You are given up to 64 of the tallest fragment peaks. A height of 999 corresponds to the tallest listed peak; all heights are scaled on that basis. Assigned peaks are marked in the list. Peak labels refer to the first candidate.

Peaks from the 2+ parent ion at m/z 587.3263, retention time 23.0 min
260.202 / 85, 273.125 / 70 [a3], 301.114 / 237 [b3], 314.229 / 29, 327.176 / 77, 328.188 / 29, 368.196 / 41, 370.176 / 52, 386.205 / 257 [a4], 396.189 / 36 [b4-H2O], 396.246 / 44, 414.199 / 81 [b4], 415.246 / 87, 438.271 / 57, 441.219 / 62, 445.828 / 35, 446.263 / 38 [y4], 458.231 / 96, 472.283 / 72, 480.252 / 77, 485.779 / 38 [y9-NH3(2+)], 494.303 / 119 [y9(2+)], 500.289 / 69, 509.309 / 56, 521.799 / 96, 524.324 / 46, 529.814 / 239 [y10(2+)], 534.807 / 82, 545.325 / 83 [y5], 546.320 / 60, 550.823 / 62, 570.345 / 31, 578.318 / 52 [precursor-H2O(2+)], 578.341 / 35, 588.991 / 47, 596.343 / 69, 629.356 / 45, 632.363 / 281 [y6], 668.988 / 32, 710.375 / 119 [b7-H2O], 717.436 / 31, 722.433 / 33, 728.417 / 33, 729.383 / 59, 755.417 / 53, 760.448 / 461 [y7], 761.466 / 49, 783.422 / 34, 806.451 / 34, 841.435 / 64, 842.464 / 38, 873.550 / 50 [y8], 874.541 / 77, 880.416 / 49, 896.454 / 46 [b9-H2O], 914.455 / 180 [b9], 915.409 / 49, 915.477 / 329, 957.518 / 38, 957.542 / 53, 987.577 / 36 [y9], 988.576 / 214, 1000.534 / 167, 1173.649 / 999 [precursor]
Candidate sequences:
1. DANIKSVADLK (prob. 0.99)
Chemical formula: C50H88N14O18
Share of listed intensity explained: 54%
Bonds covered: 8 of 10
Protein: 31 kDa immunogenic protein (bcsP31, P0A3T3)
Position in protein: 136-146
Species: Brucella abortus
Observed mass: 1172.638 Da

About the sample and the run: Sampled organism(s): Brucella abortus. Experimental condition: material: cell lysate; extract: Strep-tag affinity pull-down of MpcA (MagStrep XT beads). Peptides were produced with trypsin as the protease. The mass spectrometer was timsTOF Pro.